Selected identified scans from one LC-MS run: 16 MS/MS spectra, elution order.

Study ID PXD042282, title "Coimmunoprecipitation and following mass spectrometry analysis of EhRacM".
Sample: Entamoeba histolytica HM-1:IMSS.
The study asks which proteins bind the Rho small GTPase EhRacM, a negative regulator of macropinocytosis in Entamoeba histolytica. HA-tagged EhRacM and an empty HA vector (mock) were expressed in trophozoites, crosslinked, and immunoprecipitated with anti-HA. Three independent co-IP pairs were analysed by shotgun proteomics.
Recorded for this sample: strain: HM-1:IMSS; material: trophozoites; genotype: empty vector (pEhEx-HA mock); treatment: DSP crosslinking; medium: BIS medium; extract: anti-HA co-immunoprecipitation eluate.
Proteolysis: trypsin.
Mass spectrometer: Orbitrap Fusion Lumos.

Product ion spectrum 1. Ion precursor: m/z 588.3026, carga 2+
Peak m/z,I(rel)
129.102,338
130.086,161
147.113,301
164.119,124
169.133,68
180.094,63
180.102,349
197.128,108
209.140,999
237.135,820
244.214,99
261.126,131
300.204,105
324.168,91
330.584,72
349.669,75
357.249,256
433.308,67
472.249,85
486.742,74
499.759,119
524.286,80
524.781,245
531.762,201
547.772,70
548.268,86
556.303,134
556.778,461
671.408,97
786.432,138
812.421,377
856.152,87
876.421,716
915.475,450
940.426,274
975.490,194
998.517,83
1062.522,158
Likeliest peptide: IM(ox)EDEGKPIK
Chance of being right: 99%
Elemental formula: C50H86N12O18S | Mass error: +0.2 ppm | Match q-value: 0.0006 | Measured neutral mass: 1174.591 Da
Annotated peaks:
| m/z | ion |
|---|---|
| 129.10 | y1-H2O |
| 130.09 | y1-NH3 |
| 147.11 | y1 |
| 197.13 | b2-CH4SO |
| 261.13 | b2 |
| 357.25 | y3 |
| 499.76 | y9-CH4SO++ |
| 531.76 | y9++ |
| 556.30 | precursor-CH4SO++ |
| 671.41 | y6 |
| 786.43 | y7 |
| 915.48 | y8 |
| 998.52 | y9-CH4SO |
| 1062.52 | y9 |

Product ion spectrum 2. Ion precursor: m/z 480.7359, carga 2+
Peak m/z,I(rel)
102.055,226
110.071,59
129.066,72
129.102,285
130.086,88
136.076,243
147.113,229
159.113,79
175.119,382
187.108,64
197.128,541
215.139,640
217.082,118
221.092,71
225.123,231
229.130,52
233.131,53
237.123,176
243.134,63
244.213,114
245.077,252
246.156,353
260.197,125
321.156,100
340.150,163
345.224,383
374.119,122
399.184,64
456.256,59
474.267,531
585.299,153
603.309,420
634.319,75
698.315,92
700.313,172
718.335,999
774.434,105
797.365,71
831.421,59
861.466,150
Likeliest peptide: ELDEEVAR
Chance of being right: 99%
Elemental formula: C39H65N11O17 | Mass error: +1.3 ppm | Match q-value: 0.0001 | Measured neutral mass: 959.457 Da
Annotated peaks:
| m/z | ion |
|---|---|
| 102.06 | a1 |
| 175.12 | y1 |
| 215.14 | a2 |
| 217.08 | internal DE-CO |
| 225.12 | b2-H2O |
| 229.13 | y2-NH3 |
| 243.13 | b2 |
| 245.08 | internal DE |
| 246.16 | y2 |
| 340.15 | b3-H2O |
| 345.22 | y3 |
| 374.12 | internal DEE |
| 456.26 | y4-H2O |
| 474.27 | y4 |
| 585.30 | y5-H2O |
| 603.31 | y5 |
| 718.34 | y6 |
| 831.42 | y7 |

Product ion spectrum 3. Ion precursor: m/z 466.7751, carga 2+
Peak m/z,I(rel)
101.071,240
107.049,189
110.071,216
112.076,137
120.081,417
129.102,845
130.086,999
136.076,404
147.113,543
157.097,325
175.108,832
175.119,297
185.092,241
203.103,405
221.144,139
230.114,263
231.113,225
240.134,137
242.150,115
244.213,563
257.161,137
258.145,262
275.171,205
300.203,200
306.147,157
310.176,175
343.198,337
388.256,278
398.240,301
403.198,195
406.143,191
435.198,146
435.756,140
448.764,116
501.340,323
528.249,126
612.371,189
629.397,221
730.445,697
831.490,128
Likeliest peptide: TTTQLLQK
Chance of being right: 99%
Elemental formula: C40H73N11O14 | Mass error: +1.9 ppm | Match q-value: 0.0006 | Measured neutral mass: 931.536 Da
Annotated peaks:
| m/z | ion |
|---|---|
| 101.07 | immonium Q |
| 129.10 | y1-H2O |
| 130.09 | y1-NH3 |
| 147.11 | y1 |
| 175.11 | a2 |
| 185.09 | b2-H2O |
| 203.10 | b2 |
| 230.11 | internal TQ |
| 242.15 | internal QL |
| 257.16 | y2-H2O |
| 258.15 | y2-NH3 |
| 275.17 | y2 |
| 343.20 | internal TQL |
| 388.26 | y3 |
| 501.34 | y4 |
| 612.37 | y5-NH3 |
| 629.40 | y5 |
| 730.45 | y6 |
| 831.49 | y7 |

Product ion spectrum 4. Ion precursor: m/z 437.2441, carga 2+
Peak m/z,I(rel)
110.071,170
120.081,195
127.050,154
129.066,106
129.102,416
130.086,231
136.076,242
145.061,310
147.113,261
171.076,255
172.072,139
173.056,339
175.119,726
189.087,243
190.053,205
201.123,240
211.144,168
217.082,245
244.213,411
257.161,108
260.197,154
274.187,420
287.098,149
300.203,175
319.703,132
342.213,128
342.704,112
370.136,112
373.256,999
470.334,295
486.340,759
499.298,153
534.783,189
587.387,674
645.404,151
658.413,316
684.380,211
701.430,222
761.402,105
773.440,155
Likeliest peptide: DGNTLVVR
Chance of being right: 99%
Elemental formula: C36H64N12O13 | Mass error: +2.4 ppm | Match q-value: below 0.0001 | Measured neutral mass: 872.474 Da
Annotated peaks:
| m/z | ion |
|---|---|
| 145.06 | a2 |
| 172.07 | internal GN |
| 173.06 | b2 |
| 175.12 | y1 |
| 257.16 | y2-NH3 |
| 274.19 | y2 |
| 287.10 | b3 |
| 342.21 | y6-H2O++ |
| 342.70 | y6-NH3++ |
| 370.14 | b4-H2O |
| 373.26 | y3 |
| 486.34 | y4 |
| 587.39 | y5 |
| 701.43 | y6 |

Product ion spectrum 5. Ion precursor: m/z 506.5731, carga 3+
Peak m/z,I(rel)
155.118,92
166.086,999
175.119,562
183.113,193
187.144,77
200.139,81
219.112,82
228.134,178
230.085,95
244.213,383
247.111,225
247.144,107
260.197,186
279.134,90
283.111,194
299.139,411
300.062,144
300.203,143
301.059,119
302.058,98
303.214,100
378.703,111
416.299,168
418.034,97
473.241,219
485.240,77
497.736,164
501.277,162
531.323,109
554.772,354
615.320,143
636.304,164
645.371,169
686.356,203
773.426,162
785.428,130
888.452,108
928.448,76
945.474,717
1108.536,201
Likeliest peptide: VM(ox)YYGDQNDLKR
Chance of being right: 99%
Elemental formula: C65H100N18O22S | Mass error: -0.4 ppm | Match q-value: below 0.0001 | Measured neutral mass: 1516.697 Da
Annotated peaks:
| m/z | ion |
|---|---|
| 175.12 | y1 |
| 183.11 | b2-CH4SO |
| 200.14 | y3-NH3++ |
| 247.11 | b2 |
| 303.21 | y2 |
| 378.70 | y6-NH3++ |
| 416.30 | y3 |
| 473.24 | y8++ |
| 485.24 | precursor-CH4SO+++ |
| 531.32 | y4 |
| 554.77 | y9++ |
| 636.30 | y10++ |
| 645.37 | y5 |
| 773.43 | y6 |
| 888.45 | y7 |
| 928.45 | y8-NH3 |
| 945.47 | y8 |
| 1108.54 | y9 |
Further peaks fit a co-eluting peptide: INVANPATGR, charge 2, m/z 506.78; its peaks: b2 228.13, y5 501.28, y6 615.32, y7 686.36, y8 785.43

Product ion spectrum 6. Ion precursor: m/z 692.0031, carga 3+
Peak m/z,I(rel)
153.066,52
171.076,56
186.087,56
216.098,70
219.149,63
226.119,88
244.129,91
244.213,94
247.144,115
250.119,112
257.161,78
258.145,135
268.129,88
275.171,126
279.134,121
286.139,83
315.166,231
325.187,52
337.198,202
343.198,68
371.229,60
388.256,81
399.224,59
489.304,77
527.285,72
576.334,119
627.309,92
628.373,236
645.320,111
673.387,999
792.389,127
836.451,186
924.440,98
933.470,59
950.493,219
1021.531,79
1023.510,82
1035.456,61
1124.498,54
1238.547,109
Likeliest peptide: DKVNSTFC(cam)TANYPSTIQK
Chance of being right: 99%
Elemental formula: C89H140N24O31S | Mass error: +1.8 ppm | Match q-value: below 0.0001 | Measured neutral mass: 2072.987 Da
Annotated peaks:
| m/z | ion |
|---|---|
| 186.09 | internal AN |
| 226.12 | b2-H2O |
| 244.13 | b2 |
| 257.16 | y2-H2O |
| 258.15 | y2-NH3 |
| 268.13 | internal PST-H2O |
| 275.17 | y2 |
| 286.14 | internal PST |
| 325.19 | b3-H2O |
| 337.20 | y6++ |
| 343.20 | b3 |
| 371.23 | y3-NH3 |
| 388.26 | y3 |
| 399.22 | internal PSTI |
| 489.30 | y4 |
| 527.29 | internal PSTIQ |
| 576.33 | y5 |
| 627.31 | b6-H2O |
| 645.32 | b6 |
| 673.39 | y6 |
| 792.39 | b7 |
| 836.45 | y7 |
| 933.47 | y8-NH3 |
| 950.49 | y8 |
| 1021.53 | y9 |
| 1035.46 | b9-H2O |
| 1124.50 | b10 |
| 1238.55 | b11 |

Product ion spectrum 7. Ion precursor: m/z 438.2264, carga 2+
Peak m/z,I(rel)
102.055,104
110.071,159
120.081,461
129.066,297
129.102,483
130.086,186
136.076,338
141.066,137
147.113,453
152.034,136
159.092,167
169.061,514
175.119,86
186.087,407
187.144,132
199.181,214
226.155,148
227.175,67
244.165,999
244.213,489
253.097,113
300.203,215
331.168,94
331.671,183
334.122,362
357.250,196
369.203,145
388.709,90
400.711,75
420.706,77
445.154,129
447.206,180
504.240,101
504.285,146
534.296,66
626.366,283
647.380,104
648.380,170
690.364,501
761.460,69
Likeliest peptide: GQWM(ox)IPK
Chance of being right: 99%
Elemental formula: C40H62N10O10S | Mass error: +1.3 ppm | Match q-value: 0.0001 | Measured neutral mass: 874.438 Da
Annotated peaks:
| m/z | ion |
|---|---|
| 129.10 | y1-H2O |
| 130.09 | y1-NH3 |
| 147.11 | y1 |
| 159.09 | immonium W |
| 169.06 | b2-NH3 |
| 186.09 | b2 |
| 226.16 | y2-H2O |
| 244.17 | y2 |
| 357.25 | y3 |
| 447.21 | internal WM(ox)I |
| 504.29 | y4 |
| 626.37 | y5-CH4SO |
| 690.36 | y5 |

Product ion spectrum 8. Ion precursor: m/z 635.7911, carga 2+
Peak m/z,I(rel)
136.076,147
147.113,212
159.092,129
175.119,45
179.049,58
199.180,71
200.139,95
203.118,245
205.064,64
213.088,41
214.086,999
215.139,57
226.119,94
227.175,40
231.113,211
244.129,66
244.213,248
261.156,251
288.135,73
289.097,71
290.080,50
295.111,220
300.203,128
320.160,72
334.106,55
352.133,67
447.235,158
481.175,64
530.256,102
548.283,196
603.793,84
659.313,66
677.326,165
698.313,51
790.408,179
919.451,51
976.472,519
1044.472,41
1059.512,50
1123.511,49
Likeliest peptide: FM(ox)GEIETWNK
Chance of being right: 99%
Elemental formula: C57H83N13O18S | Mass error: -1.8 ppm | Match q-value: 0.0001 | Measured neutral mass: 1269.568 Da
Annotated peaks:
| m/z | ion |
|---|---|
| 147.11 | y1 |
| 159.09 | immonium W |
| 205.06 | internal M(ox)G |
| 231.11 | b2-CH4SO |
| 244.13 | y2-NH3 |
| 261.16 | y2 |
| 288.14 | b3-CH4SO |
| 295.11 | b2 |
| 334.11 | internal M(ox)GE |
| 352.13 | b3 |
| 447.24 | y3 |
| 481.18 | b4 |
| 548.28 | y4 |
| 603.79 | precursor-CH4SO++ |
| 659.31 | y5-H2O |
| 677.33 | y5 |
| 790.41 | y6 |
| 919.45 | y7 |
| 976.47 | y8 |
| 1059.51 | y9-CH4SO |
| 1123.51 | y9 |

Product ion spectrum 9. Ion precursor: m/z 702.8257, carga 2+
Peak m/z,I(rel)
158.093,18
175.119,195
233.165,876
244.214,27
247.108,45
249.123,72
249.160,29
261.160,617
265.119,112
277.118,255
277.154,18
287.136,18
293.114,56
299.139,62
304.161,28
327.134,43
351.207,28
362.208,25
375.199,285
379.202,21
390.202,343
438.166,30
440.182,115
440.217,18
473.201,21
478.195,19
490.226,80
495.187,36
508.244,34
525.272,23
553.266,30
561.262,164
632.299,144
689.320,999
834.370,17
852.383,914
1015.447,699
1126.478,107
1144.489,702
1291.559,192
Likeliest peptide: IFEYYGAADAER
Chance of being right: 99%
Elemental formula: C64H89N15O21 | Mass error: +0.8 ppm | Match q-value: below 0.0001 | Measured neutral mass: 1403.637 Da
Annotated peaks:
| m/z | ion |
|---|---|
| 158.09 | y1-NH3 |
| 175.12 | y1 |
| 233.17 | a2 |
| 249.12 | internal FE-CO |
| 261.16 | b2 |
| 265.12 | internal EY-CO |
| 277.12 | internal FE |
| 287.14 | y2-NH3 |
| 293.11 | internal EY |
| 299.14 | internal YY-CO |
| 304.16 | y2 |
| 327.13 | internal YY |
| 362.21 | a3 |
| 375.20 | y3 |
| 390.20 | b3 |
| 440.18 | internal FEY |
| 473.20 | y4-NH3 |
| 490.23 | y4 |
| 525.27 | a4 |
| 553.27 | b4 |
| 561.26 | y5 |
| 632.30 | y6 |
| 689.32 | y7 |
| 834.37 | y8-H2O |
| 852.38 | y8 |
| 1015.45 | y9 |
| 1126.48 | y10-H2O |
| 1144.49 | y10 |
| 1291.56 | y11 |

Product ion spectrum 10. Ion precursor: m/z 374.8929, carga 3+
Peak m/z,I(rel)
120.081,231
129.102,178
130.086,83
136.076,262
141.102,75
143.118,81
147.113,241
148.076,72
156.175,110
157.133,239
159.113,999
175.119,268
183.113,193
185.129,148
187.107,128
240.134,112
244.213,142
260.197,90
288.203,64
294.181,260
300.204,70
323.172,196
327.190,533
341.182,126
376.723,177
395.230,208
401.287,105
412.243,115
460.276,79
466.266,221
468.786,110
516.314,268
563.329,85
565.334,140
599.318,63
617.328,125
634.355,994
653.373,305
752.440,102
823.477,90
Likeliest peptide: SVLAVHDLIR
Chance of being right: 99%
Elemental formula: C50H87N15O14 | Mass error: +1.0 ppm | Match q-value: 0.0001 | Measured neutral mass: 1121.657 Da
Annotated peaks:
| m/z | ion |
|---|---|
| 157.13 | internal LA-CO |
| 159.11 | a2 |
| 175.12 | y1 |
| 185.13 | internal LA |
| 187.11 | b2 |
| 288.20 | y2 |
| 327.19 | y5++ |
| 376.72 | y6++ |
| 401.29 | y3 |
| 412.24 | y7++ |
| 460.28 | y8-NH3++ |
| 468.79 | y8++ |
| 516.31 | y4 |
| 653.37 | y5 |
| 752.44 | y6 |
| 823.48 | y7 |

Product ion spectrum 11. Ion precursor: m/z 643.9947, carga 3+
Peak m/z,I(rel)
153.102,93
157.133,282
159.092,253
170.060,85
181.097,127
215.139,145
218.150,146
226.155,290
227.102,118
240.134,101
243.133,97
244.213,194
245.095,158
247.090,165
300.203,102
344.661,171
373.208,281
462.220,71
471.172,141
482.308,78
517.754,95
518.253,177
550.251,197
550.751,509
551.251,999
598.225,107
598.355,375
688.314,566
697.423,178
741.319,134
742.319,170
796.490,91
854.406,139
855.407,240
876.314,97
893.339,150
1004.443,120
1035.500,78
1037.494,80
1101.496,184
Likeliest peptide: WGGENAYDLQVVPKPKE
Chance of being right: 90%
Elemental formula: C88H132N22O27 | Mass error: -0.5 ppm | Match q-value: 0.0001 | Measured neutral mass: 1928.962 Da
Annotated peaks:
| m/z | ion |
|---|---|
| 159.09 | immonium W |
| 373.21 | y3 |
| 598.23 | b6-NH3 |
| 598.36 | y5 |
| 697.42 | y6 |
| 796.49 | y7 |
| 876.31 | b8-NH3 |
| 893.34 | b8 |

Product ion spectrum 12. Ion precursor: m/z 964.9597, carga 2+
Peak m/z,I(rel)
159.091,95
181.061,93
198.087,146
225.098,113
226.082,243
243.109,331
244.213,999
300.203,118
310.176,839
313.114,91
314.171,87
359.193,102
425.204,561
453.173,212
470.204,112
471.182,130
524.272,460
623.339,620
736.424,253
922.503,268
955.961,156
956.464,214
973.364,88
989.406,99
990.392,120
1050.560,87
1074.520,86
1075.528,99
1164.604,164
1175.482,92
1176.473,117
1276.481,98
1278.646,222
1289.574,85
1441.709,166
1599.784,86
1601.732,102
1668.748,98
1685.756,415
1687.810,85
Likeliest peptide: QNSGTYNNQWIVVDYK
Chance of being right: 99%
Elemental formula: C86H125N23O28 | Mass error: -0.8 ppm | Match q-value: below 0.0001 | Measured neutral mass: 1927.905 Da
Annotated peaks:
| m/z | ion |
|---|---|
| 159.09 | immonium W |
| 225.10 | b2-H2O |
| 226.08 | b2-NH3 |
| 243.11 | b2 |
| 310.18 | y2 |
| 313.11 | b3-NH3 |
| 314.17 | internal VVD |
| 425.20 | y3 |
| 470.20 | b5-H2O |
| 471.18 | b5-NH3 |
| 524.27 | y4 |
| 623.34 | y5 |
| 736.42 | y6 |
| 922.50 | y7 |
| 955.96 | precursor-H2O++ |
| 956.46 | precursor-H2O++ iso1 |
| 989.41 | b9-H2O |
| 990.39 | b9-NH3 |
| 1050.56 | y8 |
| 1164.60 | y9 |
| 1175.48 | b10-H2O |
| 1176.47 | b10-NH3 |
| 1278.65 | y10 |
| 1441.71 | y11 |
| 1599.78 | y13 |
| 1601.73 | b14-H2O |

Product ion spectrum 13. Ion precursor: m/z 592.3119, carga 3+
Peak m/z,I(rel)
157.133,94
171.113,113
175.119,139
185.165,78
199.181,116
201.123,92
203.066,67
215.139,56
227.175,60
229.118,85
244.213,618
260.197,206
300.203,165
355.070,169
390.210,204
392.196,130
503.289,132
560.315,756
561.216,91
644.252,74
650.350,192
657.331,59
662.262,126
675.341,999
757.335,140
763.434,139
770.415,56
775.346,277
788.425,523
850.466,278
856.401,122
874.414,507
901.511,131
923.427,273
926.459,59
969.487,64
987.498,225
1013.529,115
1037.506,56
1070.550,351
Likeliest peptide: SDDDKTIVIIDGLTNR
Chance of being right: 99%
Elemental formula: C74H127N21O29 | Mass error: +1.7 ppm | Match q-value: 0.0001 | Measured neutral mass: 1773.914 Da
Annotated peaks:
| m/z | ion |
|---|---|
| 175.12 | y1 |
| 199.18 | internal II-CO |
| 201.12 | internal ID-CO |
| 203.07 | b2 |
| 215.14 | internal TI |
| 227.18 | internal II |
| 229.12 | internal ID |
| 390.21 | y3 |
| 503.29 | y4 |
| 560.32 | y5 |
| 561.22 | b5 |
| 644.25 | b6-H2O |
| 657.33 | y6-H2O |
| 662.26 | b6 |
| 675.34 | y6 |
| 757.34 | b7-H2O |
| 770.42 | y7-H2O |
| 775.35 | b7 |
| 788.43 | y7 |
| 856.40 | b8-H2O |
| 874.41 | b8 |
| 901.51 | y8 |
| 969.49 | b9-H2O |
| 987.50 | b9 |
Further peaks fit a co-eluting peptide: IGYSLFEQVK, charge 2, m/z 592.32; its peaks: b2 171.11, y5 650.35, y6 763.43, y7 850.47, y8 1013.53, y9 1070.55

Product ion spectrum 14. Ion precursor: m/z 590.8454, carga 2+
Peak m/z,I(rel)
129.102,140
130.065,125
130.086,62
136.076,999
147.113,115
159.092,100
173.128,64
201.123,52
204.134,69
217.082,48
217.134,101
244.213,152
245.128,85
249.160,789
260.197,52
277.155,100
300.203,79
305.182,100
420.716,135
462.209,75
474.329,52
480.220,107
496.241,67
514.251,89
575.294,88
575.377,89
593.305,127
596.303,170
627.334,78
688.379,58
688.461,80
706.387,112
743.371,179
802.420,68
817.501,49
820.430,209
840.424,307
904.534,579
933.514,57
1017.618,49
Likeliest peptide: YISEITTLLK
Chance of being right: 99%
Elemental formula: C55H93N11O17 | Mass error: +1.0 ppm | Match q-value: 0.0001 | Measured neutral mass: 1179.676 Da
Annotated peaks:
| m/z | ion |
|---|---|
| 129.10 | y1-H2O |
| 130.09 | y1-NH3 |
| 136.08 | immonium Y |
| 147.11 | y1 |
| 173.13 | internal IS-CO |
| 201.12 | internal IS |
| 217.08 | internal SE |
| 249.16 | a2 |
| 260.20 | y2 |
| 277.16 | b2 |
| 474.33 | y4 |
| 575.38 | y5 |
| 688.46 | y6 |
| 817.50 | y7 |
| 904.53 | y8 |
| 1017.62 | y9 |
Further peaks fit a co-eluting peptide: ENVHLLNLPFYQTGK, charge 3, m/z 591.65; its peaks: y2 204.13, y3 305.18, b4 480.22, b5 593.31, y5 596.30, b6 706.39, y6 743.37, b7 820.43, y7 840.42, b8 933.51

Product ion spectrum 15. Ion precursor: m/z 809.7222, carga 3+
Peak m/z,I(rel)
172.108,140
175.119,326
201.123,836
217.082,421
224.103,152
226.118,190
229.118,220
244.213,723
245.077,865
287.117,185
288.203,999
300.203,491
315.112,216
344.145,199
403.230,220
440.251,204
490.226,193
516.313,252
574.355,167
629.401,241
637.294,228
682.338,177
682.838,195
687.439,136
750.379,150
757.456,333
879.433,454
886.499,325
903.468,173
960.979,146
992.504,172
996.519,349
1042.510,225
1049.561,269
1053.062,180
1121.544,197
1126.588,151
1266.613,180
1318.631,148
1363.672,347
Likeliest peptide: DEVYDIESLNKEIELFGEER
Chance of being right: 99%
Elemental formula: C106H163N25O40 | Mass error: -1.7 ppm | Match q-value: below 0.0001 | Measured neutral mass: 2426.145 Da
Annotated peaks:
| m/z | ion |
|---|---|
| 175.12 | y1 |
| 217.08 | a2 |
| 245.08 | b2 |
| 344.15 | b3 |
| 490.23 | y4 |
| 637.29 | y5 |
| 750.38 | y6 |
| 903.47 | y15++ |
| 960.98 | y16++ |
| 992.50 | y8 |
| 1042.51 | y17++ |
| 1121.54 | y9 |
| 1363.67 | y11 |

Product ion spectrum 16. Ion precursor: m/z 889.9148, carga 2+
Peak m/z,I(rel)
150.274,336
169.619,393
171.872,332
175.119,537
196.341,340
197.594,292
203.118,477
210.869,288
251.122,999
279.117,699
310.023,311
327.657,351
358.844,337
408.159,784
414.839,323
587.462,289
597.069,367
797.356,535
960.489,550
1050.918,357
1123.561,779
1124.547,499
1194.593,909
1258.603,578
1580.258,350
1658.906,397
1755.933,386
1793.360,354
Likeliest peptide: FMELAYNLFVM(ox)NDR
Chance of being right: 90%
Elemental formula: C80H119N19O23S2 | Mass error: -1.0 ppm | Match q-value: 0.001 | Measured neutral mass: 1777.815 Da
Annotated peaks:
| m/z | ion |
|---|---|
| 175.12 | y1 |
| 251.12 | a2 |
| 279.12 | b2 |
| 408.16 | b3 |
| 797.36 | y6 |
| 960.49 | y8-CH4SO |
| 1123.56 | y9-CH4SO |
| 1194.59 | y10-CH4SO |
| 1258.60 | y10 |